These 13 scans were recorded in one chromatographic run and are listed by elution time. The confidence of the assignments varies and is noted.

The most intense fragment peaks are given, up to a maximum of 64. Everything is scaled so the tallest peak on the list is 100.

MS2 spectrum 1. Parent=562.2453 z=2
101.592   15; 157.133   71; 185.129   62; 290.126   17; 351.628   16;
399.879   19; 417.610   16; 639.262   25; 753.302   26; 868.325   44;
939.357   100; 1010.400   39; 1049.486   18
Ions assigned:
639.262	y5
753.302	y6
868.325	y7
939.357	y8
1010.400	y9
185.129	b2
157.133	a2
First choice: LAADNNC(+71.04)CTK
Reliability: 70%

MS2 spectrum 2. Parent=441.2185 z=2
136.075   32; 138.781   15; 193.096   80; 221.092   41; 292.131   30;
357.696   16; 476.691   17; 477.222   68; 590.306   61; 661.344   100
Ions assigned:
477.222	y3
590.306	y4
661.344	y5
221.092	b2
292.131	b3
193.096	a2
136.075	Y immonium
First choice: GYAIQC(+71.04)R
Reliability: 70%

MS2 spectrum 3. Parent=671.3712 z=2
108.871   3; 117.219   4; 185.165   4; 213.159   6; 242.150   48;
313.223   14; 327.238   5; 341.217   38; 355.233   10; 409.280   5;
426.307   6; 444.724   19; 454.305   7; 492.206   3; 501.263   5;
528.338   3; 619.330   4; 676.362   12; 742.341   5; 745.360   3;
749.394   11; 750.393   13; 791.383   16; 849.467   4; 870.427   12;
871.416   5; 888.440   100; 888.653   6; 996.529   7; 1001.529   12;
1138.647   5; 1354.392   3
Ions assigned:
619.330	y6
676.362	y7
791.383	y8
888.440	y9
444.724	y9²⁺
1001.529	y10
501.263	y10²⁺
242.150	b3
341.217	b4
454.305	b5
870.427	y9-H2O
871.416	y9-NH3
313.223	a4
426.307	a5
185.165	internal IV-CO
213.159	internal IV
First choice: GAIVLPN(+0.98)GTGNTVK
Reliability: 90%
Precursor error: -1.6 ppm; Matched intensity: 77%; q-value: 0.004; Order not shown by the fragments: G1-I3, T9-K14

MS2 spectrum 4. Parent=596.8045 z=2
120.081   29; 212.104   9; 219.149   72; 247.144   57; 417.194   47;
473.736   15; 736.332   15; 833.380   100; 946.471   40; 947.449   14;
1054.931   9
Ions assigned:
736.332	y6
833.380	y7
417.194	y7²⁺
946.471	y8
473.736	y8²⁺
247.144	b2
219.149	a2
212.104	internal PN
120.081	F immonium
First choice: FVLPNAC(+71.04)ETK
Reliability: 35%

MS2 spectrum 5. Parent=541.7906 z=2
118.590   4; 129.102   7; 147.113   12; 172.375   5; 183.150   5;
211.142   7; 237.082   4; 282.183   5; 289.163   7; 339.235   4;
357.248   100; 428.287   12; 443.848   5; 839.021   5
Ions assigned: -
First choice: no reliable match

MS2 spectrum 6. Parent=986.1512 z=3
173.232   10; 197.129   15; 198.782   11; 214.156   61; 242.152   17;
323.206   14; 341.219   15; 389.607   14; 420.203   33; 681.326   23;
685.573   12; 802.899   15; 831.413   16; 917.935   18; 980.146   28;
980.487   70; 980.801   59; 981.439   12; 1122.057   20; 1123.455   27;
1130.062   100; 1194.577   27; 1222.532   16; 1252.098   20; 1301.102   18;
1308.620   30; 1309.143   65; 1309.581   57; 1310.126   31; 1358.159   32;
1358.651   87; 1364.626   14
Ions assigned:
420.203	y3
1123.455	y11
1222.532	y12
831.413	y16²⁺
1130.062	y22²⁺
1194.577	y23²⁺
1308.620	y25²⁺
1358.159	y26²⁺
242.152	b2
341.219	b3
323.206	b3-H2O
681.326	b6-NH3
802.899	b15-NH3²⁺
214.156	a2
980.146	parent-H2O³⁺
980.487	parent-NH3³⁺
1358.651	y26²⁺ 13C
First choice: QIVNNEPTNLGDRVAIVGGGNTAMDAC(+71.04)R
Reliability: 40%

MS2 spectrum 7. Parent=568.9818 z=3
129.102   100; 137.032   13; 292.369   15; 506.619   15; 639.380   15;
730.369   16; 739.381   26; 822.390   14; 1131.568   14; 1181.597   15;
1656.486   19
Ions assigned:
129.102	b2²⁺
First choice: KKQELIDMITAASQK as its M+1 isotope
Reliability: 45%

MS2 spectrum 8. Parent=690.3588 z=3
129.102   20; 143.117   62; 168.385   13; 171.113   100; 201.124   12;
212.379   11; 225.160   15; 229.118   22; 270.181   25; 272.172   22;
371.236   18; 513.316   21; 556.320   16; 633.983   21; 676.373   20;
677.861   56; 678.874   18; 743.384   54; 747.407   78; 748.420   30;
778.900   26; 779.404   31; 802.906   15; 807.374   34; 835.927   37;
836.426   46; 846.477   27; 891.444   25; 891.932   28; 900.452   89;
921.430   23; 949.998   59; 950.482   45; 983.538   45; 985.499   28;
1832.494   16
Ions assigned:
272.172	y2
371.236	y3
513.316	y5
676.373	y6
747.407	y7
846.477	y8
983.538	y9
556.320	y10²⁺
677.861	y13²⁺
743.384	y14²⁺
778.900	y15²⁺
835.927	y16²⁺
900.452	y17²⁺
949.998	y18²⁺
985.499	y19²⁺
171.113	b2
270.181	b3
891.444	y17-H2O²⁺
891.932	y17-NH3²⁺
143.117	a2
201.124	internal VE-CO
229.118	internal VE
779.404	y15²⁺ 13C
836.426	y16²⁺ 13C
First choice: VAVENAMGADKHVAYAAVPR
Reliability: 99%
Precursor error: +1.1 ppm; Matched intensity: 78%; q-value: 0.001; Order not shown by the fragments: G8-D10, P19-R20

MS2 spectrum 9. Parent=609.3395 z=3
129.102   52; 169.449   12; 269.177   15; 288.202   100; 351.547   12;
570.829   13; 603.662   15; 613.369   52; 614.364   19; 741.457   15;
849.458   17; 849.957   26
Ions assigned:
288.202	y2
613.369	y5
741.457	y6
570.829	y10²⁺
849.458	y15²⁺
603.662	parent-NH3³⁺
849.957	y15²⁺ 13C
First choice: KSDIEIAQEAKPLDIR
Reliability: 90%
Precursor error: +1.2 ppm; Matched intensity: 68%; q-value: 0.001; Order not shown by the fragments: S2-I6, A7-A10, P12-D14, I15-R16

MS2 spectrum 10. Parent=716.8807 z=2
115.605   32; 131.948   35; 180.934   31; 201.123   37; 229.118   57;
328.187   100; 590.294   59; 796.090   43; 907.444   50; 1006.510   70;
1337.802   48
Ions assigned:
590.294	y5
907.444	y8
1006.510	y9
229.118	b2
328.187	b3
201.123	a2
First choice: DLVVVSVMPC(+71.04)TAK
Reliability: 35%

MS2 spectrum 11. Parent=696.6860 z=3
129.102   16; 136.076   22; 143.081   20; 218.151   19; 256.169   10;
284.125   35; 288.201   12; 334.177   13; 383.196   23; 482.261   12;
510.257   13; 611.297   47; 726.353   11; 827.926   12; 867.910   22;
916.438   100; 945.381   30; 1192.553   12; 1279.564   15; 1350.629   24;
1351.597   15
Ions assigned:
218.151	y2
510.257	y4
1192.553	y9
1279.564	y10
1350.629	y11
867.910	y15²⁺
916.438	y16²⁺
611.297	y16³⁺
143.081	b2
256.169	b3
129.102	y1-H2O
284.125	internal PGE
383.196	internal PGEV
482.261	internal PGEVV
136.076	Y immonium
First choice: AAIPGEVVASKEFYDYEAK as its M+1 isotope
Reliability: 90%
Matched intensity: 81%; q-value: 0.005; Order not shown by the fragments: G5-V8, K11-D15, Y16-E17, A18-K19

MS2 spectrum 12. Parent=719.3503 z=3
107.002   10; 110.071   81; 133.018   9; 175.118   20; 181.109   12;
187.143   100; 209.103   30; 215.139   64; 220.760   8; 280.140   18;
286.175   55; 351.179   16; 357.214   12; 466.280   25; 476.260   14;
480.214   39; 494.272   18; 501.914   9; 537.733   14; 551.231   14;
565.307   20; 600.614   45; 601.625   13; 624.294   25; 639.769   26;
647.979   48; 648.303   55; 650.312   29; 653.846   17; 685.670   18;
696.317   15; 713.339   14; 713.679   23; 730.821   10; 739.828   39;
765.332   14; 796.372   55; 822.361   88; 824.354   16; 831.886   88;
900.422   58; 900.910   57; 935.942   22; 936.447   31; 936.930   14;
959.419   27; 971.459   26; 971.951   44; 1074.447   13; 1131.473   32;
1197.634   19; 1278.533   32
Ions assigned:
175.118	y1
650.312	y5
765.332	y6
822.361	y7
959.419	y8
480.214	y8²⁺
1074.447	y9
537.733	y9²⁺
1131.473	y10
1278.533	y11
639.769	y11²⁺
696.317	y12²⁺
739.828	y13²⁺
796.372	y14²⁺
831.886	y15²⁺
900.422	y16²⁺
935.942	y17²⁺
624.294	y17³⁺
971.459	y18²⁺
647.979	y18³⁺
685.670	y19³⁺
215.139	b2
286.175	b3
357.214	b4
494.272	b5
565.307	b6
1197.634	b12
730.821	y13-H2O²⁺
476.260	b5-H2O
187.143	a2
466.280	a5
713.339	parent-H2O³⁺
713.679	parent-NH3³⁺
181.109	internal AH-CO
209.103	internal AH
280.140	internal AAH
351.179	internal AAHA
110.071	H immonium
936.447	y17²⁺ 13C
First choice: TLAAHALSIFGDHGDVMAC(+71.04)R
Reliability: 70%

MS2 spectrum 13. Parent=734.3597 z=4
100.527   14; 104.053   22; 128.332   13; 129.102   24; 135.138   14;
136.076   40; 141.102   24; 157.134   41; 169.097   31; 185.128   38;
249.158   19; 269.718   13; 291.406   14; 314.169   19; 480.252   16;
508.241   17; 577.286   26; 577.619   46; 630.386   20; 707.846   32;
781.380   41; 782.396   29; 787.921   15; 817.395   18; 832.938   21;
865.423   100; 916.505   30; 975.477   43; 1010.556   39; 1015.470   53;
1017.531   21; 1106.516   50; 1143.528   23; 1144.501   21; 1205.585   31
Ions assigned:
480.252	y4
1015.470	y8
508.241	y8²⁺
1143.528	y10
707.846	y13²⁺
781.380	y14²⁺
865.423	y16²⁺
577.286	y16³⁺
975.477	b9
1106.516	b10
1205.585	b11
141.102	internal PA-CO
169.097	internal PA
104.053	M immonium
136.076	Y immonium
577.619	y16³⁺ 13C
First choice: KVPDTN(+0.98)GVYMVPAFTGLGAPHWDAYAR
Reliability: 80%

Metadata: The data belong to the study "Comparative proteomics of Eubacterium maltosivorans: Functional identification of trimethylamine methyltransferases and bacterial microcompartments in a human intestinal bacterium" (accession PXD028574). Sample origin: Eubacterium maltosivorans. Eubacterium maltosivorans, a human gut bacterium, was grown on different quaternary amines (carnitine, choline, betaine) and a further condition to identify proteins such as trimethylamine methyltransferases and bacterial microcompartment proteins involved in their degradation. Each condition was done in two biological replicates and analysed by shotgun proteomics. The sample: material: cells; medium: basal medium with 2.5 g/L peptone and 2.5 g/L yeast extract; time: late exponential phase. enzyme=trypsin. Run on Orbitrap Exploris 480, fragmented with HCD.